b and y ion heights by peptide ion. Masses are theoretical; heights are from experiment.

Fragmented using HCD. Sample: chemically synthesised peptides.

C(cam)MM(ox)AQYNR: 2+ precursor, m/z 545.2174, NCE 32
m/z 175.1190, intensità 33 y(1)
m/z 289.1619, intensità 22 y(2)
m/z 399.6818, intensità 5 y(6)(2+)
m/z 452.2252, intensità 37 y(3)
m/z 465.2020, intensità 7 y(7)(2+)
m/z 580.2838, intensità 48 y(4)
m/z 651.3209, intensità 100 y(5)
m/z 798.3563, intensità 56 y(6)
m/z 929.3968, intensità 12 y(7)

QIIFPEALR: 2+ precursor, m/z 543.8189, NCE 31
m/z 175.1190, intensità 16 y(1)
m/z 242.1499, intensità 26 b(2)
m/z 288.2030, intensità 2 y(2)
m/z 293.1714, intensità 25 y(5)(2+)
m/z 355.2340, intensità 6 b(3)
m/z 359.2401, intensità 11 y(3)
m/z 366.7056, intensità 9 y(6)(2+)
m/z 488.2827, intensità 7 y(4)
m/z 502.3024, intensità 1 b(4)
m/z 585.3355, intensità 100 y(5)
m/z 732.4039, intensità 53 y(6)
m/z 845.4880, intensità 76 y(7)
m/z 958.5720, intensità 2 y(8)

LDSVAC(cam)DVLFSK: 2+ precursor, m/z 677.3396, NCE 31
m/z 147.1128, intensità 100 y(1)
m/z 229.1183, intensità 86 b(2)
m/z 234.1448, intensità 40 y(2)
m/z 316.1503, intensità 38 b(3)
m/z 381.2133, intensità 39 y(3)
m/z 494.2973, intensità 24 y(4)
m/z 593.3657, intensità 11 y(5)
m/z 708.3926, intensità 13 y(6)
m/z 860.3818, intensità 9 b(8)
m/z 868.4233, intensità 31 y(7)
m/z 939.4604, intensità 68 y(8)
m/z 1038.5288, intensità 4 y(9)
m/z 1120.5343, intensità 1 b(10)
m/z 1125.5609, intensità 18 y(10)

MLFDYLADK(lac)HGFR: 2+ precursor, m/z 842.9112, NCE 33
m/z 175.1190, intensità 27 y(1)
m/z 245.1318, intensità 50 b(2)
m/z 322.1874, intensità 9 y(2)
m/z 379.2088, intensità 29 y(3)
m/z 392.2002, intensità 6 b(3)
m/z 507.2272, intensità 15 b(4)
m/z 508.2696, intensità 7 y(8)(2+)
m/z 516.2678, intensità 28 y(4)
m/z 589.8013, intensità 7 y(9)(2+)
m/z 647.3148, intensità 11 y(10)(2+)
m/z 716.3839, intensità 60 y(5)
m/z 720.8489, intensità 13 y(11)(2+)
m/z 831.4108, intensità 35 y(6)
m/z 902.4479, intensità 100 y(7)
m/z 1015.5320, intensità 70 y(8)
m/z 1178.5953, intensità 43 y(9)
m/z 1293.6222, intensità 52 y(10)
m/z 1440.6907, intensità 45 y(11)

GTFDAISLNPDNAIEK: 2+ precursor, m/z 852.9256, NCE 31
m/z 147.1128, intensità 18 y(1)
m/z 159.0764, intensità 32 b(2)
m/z 276.1554, intensità 14 y(2)
m/z 306.1448, intensità 5 b(3)
m/z 389.2395, intensità 14 y(3)
m/z 421.1718, intensità 17 b(4)
m/z 460.2766, intensità 14 y(4)
m/z 492.2089, intensità 40 b(5)
m/z 507.2667, intensità 2 y(9)(2+)
m/z 550.7828, intensità 2 y(10)(2+)
m/z 574.3195, intensità 30 y(5)
m/z 605.2930, intensità 15 b(6)
m/z 689.3464, intensità 6 y(6)
m/z 692.3250, intensità 6 b(7)
m/z 786.3992, intensità 100 y(7)
m/z 805.4091, intensità 4 b(8)
m/z 824.4149, intensità 3 y(15)(2+)
m/z 900.4421, intensità 47 y(8)
m/z 919.4520, intensità 11 b(9)
m/z 1013.5262, intensità 20 y(9)
m/z 1016.5048, intensità 5 b(10)
m/z 1100.5582, intensità 83 y(10)
m/z 1131.5317, intensità 2 b(11)
m/z 1213.6423, intensità 23 y(11)
m/z 1284.6794, intensità 10 y(12)
m/z 1399.7063, intensità 6 y(13)
m/z 1546.7748, intensità 1 y(14)

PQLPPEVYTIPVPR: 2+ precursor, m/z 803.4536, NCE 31
m/z 175.1190, intensità 31 y(1)
m/z 226.1186, intensità 100 b(2)
m/z 339.2027, intensità 28 b(3)
m/z 468.2929, intensità 19 y(4)
m/z 537.3031, intensità 1 y(9)(2+)
m/z 585.8295, intensità 5 y(10)(2+)
m/z 634.3559, intensità 82 y(11)(2+)
m/z 662.3508, intensità 1 b(6)
m/z 682.4246, intensità 5 y(6)
m/z 690.8979, intensità 3 y(12)(2+)
m/z 845.4880, intensità 4 y(7)
m/z 944.5564, intensità 5 y(8)
m/z 1073.5990, intensità 2 y(9)
m/z 1170.6517, intensità 17 y(10)
m/z 1267.7045, intensità 56 y(11)
m/z 1380.7886, intensità 13 y(12)

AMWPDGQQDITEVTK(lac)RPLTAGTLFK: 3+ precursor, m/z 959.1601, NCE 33
m/z 147.1128, intensità 67 y(1)
m/z 203.0849, intensità 22 b(2)
m/z 294.1812, intensità 73 y(2)
m/z 369.2133, intensità 10 y(7)(2+)
m/z 407.2653, intensità 17 y(3)
m/z 565.3344, intensità 16 y(5)
m/z 636.3715, intensità 19 y(6)
m/z 737.4192, intensità 13 y(7)
m/z 867.4935, intensità 50 y(15)(2+)
m/z 924.0355, intensità 31 y(16)(2+)
m/z 947.5560, intensità 32 y(9)
m/z 981.5490, intensità 38 y(17)(2+)
m/z 1045.5782, intensità 30 y(18)(2+)
m/z 1103.6571, intensità 15 y(10)
m/z 1138.1183, intensità 37 y(20)(2+)
m/z 1195.6317, intensità 27 y(21)(2+)
m/z 1244.1581, intensità 100 y(22)(2+)
m/z 1404.8209, intensità 43 y(12)
m/z 1503.8893, intensità 22 y(13)
m/z 1632.9319, intensità 13 y(14)
m/z 1733.9796, intensità 29 y(15)

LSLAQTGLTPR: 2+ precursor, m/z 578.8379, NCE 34
m/z 175.1190, intensità 18 y(1)
m/z 201.1234, intensità 34 b(2)
m/z 272.1661, intensità 18 y(5)(2+)
m/z 272.1717, intensità 18 y(2)
m/z 314.2074, intensità 15 b(3)
m/z 373.2194, intensità 18 y(3)
m/z 385.2445, intensità 6 b(4)
m/z 386.7192, intensità 2 y(7)(2+)
m/z 486.3035, intensità 7 y(4)
m/z 543.3250, intensità 49 y(5)
m/z 644.3726, intensità 80 y(6)
m/z 772.4312, intensità 79 y(7)
m/z 843.4683, intensità 100 y(8)
m/z 956.5524, intensità 31 y(9)
m/z 982.5568, intensità 3 b(10)
m/z 1043.5844, intensità 29 y(10)

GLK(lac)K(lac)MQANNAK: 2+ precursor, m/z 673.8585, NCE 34
m/z 147.1128, intensità 16 y(1)
m/z 171.1128, intensità 15 b(2)
m/z 218.1499, intensità 37 y(2)
m/z 332.1928, intensità 15 y(3)
m/z 371.2289, intensità 65 b(3)
m/z 446.2358, intensità 31 y(4)
m/z 517.2729, intensità 44 y(5)
m/z 571.3450, intensità 5 b(4)
m/z 588.8057, intensità 17 y(9)(2+)
m/z 645.3315, intensità 35 y(6)
m/z 776.3719, intensità 100 y(7)
m/z 976.4880, intensità 86 y(8)
m/z 1176.6041, intensità 22 y(9)

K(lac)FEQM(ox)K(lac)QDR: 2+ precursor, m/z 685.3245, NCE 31
m/z 175.1190, intensità 53 y(1)
m/z 290.1459, intensità 10 y(2)
m/z 348.1918, intensità 52 b(2)
m/z 383.1816, intensità 2 y(5)(2+)
m/z 418.2045, intensità 26 y(3)
m/z 476.7259, intensità 5 b(6)(2+)
m/z 477.2344, intensità 44 b(3)
m/z 605.2930, intensità 5 b(4)
m/z 618.3206, intensità 23 y(4)
m/z 752.3284, intensità 5 b(5)
m/z 765.3560, intensità 29 y(5)
m/z 893.4146, intensità 39 y(6)
m/z 1022.4572, intensità 100 y(7)
m/z 1169.5255, intensità 31 y(8)
m/z 1195.5299, intensità 3 b(8)

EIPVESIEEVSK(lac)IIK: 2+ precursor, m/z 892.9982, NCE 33
m/z 147.1128, intensità 29 y(1)
m/z 243.1339, intensità 26 b(2)
m/z 260.1969, intensità 23 y(2)
m/z 340.1867, intensità 6 b(3)
m/z 373.2809, intensità 13 y(3)
m/z 439.2551, intensità 4 b(4)
m/z 573.3970, intensità 12 y(4)
m/z 655.3297, intensità 14 b(6)
m/z 660.4291, intensità 44 y(5)
m/z 759.4974, intensità 32 y(6)
m/z 771.9349, intensità 21 y(13)(2+)
m/z 888.5400, intensità 42 y(7)
m/z 1017.5826, intensità 86 y(8)
m/z 1130.6667, intensità 39 y(9)
m/z 1217.6987, intensità 78 y(10)
m/z 1346.7413, intensità 100 y(11)
m/z 1445.8097, intensità 31 y(12)
m/z 1542.8625, intensità 31 y(13)